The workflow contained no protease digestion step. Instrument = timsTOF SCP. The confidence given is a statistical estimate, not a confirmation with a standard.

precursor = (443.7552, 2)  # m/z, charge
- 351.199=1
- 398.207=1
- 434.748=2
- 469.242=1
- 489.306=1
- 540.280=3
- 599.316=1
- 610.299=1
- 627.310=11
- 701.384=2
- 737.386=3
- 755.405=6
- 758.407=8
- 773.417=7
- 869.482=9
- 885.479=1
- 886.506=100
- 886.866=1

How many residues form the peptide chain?
Its length is 9 residues.

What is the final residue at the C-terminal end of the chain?
L/I, leucine or isoleucine.

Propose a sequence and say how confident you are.
KGPDAASKL 0.99

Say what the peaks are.
prec 886.506; b(7) 627.310; y(8) 758.407; b(8) 755.405; b(6) 540.280; b(8)-H2O 737.386; y(7) 701.384; prec-H2O(2+) 434.748; y(5) 489.306; a(7) 599.316; y(7)(2+) 351.199; b(5) 469.242; b(4) 398.207

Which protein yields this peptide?
26S proteasome regulatory subunit 4 (PSMC1, P62191), residues 41 to 49.

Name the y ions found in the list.
y5, y7 and y8.

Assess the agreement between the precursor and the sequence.
Compared with the calculated m/z (443.7533), the error amounts to +4.4 ppm.

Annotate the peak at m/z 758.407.
m/z 758.407 is identified as y(8), representing the last 8 residues (GPDAASKL), charge 1+.